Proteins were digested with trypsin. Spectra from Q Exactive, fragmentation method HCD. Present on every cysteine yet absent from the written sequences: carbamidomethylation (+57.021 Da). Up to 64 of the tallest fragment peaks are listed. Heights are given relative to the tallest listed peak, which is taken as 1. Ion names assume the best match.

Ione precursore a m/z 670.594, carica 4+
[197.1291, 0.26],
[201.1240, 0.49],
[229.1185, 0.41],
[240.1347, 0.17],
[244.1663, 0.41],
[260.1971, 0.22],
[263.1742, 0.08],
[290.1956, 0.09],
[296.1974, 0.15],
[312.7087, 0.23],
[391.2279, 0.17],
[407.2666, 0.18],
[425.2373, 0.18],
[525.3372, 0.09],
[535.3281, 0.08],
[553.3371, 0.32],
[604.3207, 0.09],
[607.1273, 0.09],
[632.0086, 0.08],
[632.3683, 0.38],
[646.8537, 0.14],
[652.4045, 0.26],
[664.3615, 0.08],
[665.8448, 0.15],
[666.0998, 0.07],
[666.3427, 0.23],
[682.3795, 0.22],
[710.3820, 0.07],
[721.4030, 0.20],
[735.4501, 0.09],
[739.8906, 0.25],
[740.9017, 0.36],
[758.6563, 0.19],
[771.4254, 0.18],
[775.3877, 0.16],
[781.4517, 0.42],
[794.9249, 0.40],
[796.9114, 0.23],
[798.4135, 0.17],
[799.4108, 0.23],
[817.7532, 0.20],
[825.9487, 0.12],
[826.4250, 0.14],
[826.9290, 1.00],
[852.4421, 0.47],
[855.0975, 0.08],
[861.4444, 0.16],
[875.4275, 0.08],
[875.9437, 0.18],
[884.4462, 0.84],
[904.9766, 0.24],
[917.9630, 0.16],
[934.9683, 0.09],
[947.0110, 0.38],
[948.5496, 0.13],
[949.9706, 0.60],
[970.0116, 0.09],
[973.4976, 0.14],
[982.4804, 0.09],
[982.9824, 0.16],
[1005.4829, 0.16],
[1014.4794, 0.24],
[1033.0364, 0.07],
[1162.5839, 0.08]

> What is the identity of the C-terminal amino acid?
Lysine [K].

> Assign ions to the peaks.
197.1291 (int(PV)); 201.1240 (a2); 229.1185 (b2); 260.1971 (y2); 296.1974 (int(PVV)); 391.2279 (b7^2+); 407.2666 (y3); 425.2373 (int(PVVE)); 525.3372 (a5); 535.3281 (y4); 553.3371 (b5); 652.4045 (b6); 666.0998 (prec-H2O^4+); 666.3427 (prec-NH3^4+); 721.4030 (y5); 740.9017 (y11^2+); 781.4517 (b7); 794.9249 (y13-CH4SO^2+); 798.4135 (y12^2+); 817.7532 (y20^3+); 826.9290 (y13^2+); 852.4421 (y14-CH4SO^2+); 875.4275 (y14-H2O^2+); 875.9437 (y14-NH3^2+); 884.4462 (y14^2+); 917.9630 (y15-CH4SO^2+); 949.9706 (y15^2+); 982.4804 (y16-CH4SO^2+); 982.9824 (y16-CH4SO^2+ M+1); 1005.4829 (y16-H2O^2+); 1014.4794 (y16^2+)

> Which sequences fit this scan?
VEKPVVEMDGDEM(ox)TRIIWQFIK, 0.99

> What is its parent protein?
Isocitrate dehydrogenase [NADP], mitochondrial (Idh2, P54071), residues 46 to 67.